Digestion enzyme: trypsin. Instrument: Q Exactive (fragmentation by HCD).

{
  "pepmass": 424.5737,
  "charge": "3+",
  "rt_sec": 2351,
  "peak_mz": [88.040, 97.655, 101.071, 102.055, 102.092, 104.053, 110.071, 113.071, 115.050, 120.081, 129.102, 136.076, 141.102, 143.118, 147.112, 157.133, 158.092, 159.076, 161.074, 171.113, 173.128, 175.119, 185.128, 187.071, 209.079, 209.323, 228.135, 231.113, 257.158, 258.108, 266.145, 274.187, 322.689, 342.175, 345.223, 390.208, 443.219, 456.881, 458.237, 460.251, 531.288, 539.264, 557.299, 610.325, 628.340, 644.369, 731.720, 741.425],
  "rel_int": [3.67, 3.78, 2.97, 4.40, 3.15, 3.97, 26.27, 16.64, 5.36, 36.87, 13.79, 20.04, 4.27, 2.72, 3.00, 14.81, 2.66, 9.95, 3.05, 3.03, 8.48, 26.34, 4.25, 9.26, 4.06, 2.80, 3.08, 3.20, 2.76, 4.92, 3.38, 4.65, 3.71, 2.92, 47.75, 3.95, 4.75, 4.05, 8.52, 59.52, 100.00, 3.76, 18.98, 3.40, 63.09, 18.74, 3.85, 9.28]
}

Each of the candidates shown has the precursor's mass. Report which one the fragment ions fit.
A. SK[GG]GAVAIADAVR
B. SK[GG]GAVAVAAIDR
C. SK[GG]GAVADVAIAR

A.

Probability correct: 0.99
Interpreted peaks: imm. D (88.04) | internal AV-CO (143.12) | internal AI-CO (157.13) | y1-NH3 (158.09) | internal AD-CO (159.08) | internal AV (171.11) | y1 (175.12) | internal AI (185.13) | internal AD (187.07) | internal GAV (228.14) | y2-NH3 (257.16) | internal ADA (258.11) | y5++ (266.15) | y2 (274.19) | y6++ (322.69) | y3 (345.22) | y4-NH3 (443.22) | b4 (458.24) | y4 (460.25) | y5 (531.29) | b5 (557.30) | b6-H2O (610.33) | b6 (628.34) | y6 (644.37) | b7 (741.43)